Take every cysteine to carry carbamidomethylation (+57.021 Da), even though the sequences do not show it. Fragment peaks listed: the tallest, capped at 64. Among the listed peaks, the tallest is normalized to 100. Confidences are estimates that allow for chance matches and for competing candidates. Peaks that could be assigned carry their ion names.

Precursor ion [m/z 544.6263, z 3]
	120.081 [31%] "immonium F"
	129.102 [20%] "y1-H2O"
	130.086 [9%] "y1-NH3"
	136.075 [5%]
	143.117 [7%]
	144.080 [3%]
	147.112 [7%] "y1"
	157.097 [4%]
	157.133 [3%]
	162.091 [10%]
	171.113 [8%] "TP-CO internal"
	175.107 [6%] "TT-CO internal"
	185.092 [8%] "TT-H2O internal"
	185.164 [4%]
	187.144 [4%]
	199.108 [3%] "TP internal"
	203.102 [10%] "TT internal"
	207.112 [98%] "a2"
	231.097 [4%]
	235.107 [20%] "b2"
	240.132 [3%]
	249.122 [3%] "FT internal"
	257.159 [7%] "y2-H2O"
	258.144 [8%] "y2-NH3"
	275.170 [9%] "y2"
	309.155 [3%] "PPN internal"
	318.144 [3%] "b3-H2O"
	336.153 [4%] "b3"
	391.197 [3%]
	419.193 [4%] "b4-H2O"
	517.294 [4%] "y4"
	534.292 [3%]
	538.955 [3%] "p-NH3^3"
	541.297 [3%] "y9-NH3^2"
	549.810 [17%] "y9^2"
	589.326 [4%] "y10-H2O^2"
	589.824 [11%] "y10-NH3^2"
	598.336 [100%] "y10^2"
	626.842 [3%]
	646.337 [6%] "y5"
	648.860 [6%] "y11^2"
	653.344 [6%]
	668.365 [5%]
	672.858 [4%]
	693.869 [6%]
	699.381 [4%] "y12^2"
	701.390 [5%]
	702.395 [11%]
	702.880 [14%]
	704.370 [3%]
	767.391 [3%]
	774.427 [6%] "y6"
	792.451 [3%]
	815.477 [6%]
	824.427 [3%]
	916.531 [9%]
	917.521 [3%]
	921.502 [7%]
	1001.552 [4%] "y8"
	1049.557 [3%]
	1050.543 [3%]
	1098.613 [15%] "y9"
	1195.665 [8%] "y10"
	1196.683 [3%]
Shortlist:
1. SFTTPPNLKELEQK [confident, 99%]
Formula: C73H118N18O24
Bond coverage: 10 of 13
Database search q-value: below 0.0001
Source protein: ClpC (BATR1942_19040, A0ABN3ZFB9)
Residues: 406-419
Protein's organism: Bacillus atrophaeus
Residues whose order the peaks leave open: S1-F2, N7-L8, L11-E12

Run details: The sample originates from Bacillus atrophaeus ATCC 9372. Sample details: strain: ATCC 9372; material: spores; extract: SDS-PAGE single band, trypsin digest. Proteins were proteolysed with trypsin. Analysis was carried out on Q Exactive HF.